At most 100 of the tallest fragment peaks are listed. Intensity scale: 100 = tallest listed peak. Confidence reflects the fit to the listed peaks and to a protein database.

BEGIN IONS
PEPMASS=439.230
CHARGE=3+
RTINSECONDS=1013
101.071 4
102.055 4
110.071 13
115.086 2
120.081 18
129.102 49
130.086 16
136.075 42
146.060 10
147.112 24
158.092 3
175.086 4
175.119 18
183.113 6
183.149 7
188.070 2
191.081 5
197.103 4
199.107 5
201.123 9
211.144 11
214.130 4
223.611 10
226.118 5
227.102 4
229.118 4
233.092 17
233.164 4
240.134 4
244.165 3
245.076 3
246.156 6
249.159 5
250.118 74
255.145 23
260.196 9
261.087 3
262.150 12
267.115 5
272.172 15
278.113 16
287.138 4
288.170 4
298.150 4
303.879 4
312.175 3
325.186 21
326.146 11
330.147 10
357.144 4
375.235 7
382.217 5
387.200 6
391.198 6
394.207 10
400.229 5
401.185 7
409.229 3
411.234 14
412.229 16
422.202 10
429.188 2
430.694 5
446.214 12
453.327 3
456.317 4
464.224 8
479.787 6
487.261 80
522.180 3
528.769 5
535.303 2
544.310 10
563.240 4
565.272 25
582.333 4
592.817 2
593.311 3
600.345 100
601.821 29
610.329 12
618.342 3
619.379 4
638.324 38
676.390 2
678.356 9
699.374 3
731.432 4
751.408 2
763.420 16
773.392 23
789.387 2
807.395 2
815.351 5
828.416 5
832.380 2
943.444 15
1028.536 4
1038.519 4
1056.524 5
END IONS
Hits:
1) GRPTPEITW(+15.99)SR | 0.75
2) other | 0.25
Observed mass: 1314.668 Da
Marked peaks: 175.12 [y1], 262.15 [y2], 464.22 [y3], 565.27 [y4], 678.36 [y5], 807.40 [y6], 214.13 [b2], 412.23 [b4], 255.15 [b5(2+)], 638.32 [b6], 751.41 [b7], 158.09 [y1-NH3], 446.21 [y3-H2O], 223.61 [y3-H2O(2+)], 789.39 [y6-H2O], 197.10 [b2-NH3], 610.33 [a6], 102.06 [immonium E]

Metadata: The sample was obtained from Homo sapiens. Recorded for this sample: material: right atrium biopsy; clinical group: mitral valve regurgitation; fraction: 1. Cleavage enzyme: trypsin. The instrument in this experiment was Q Exactive; ions were fragmented by HCD.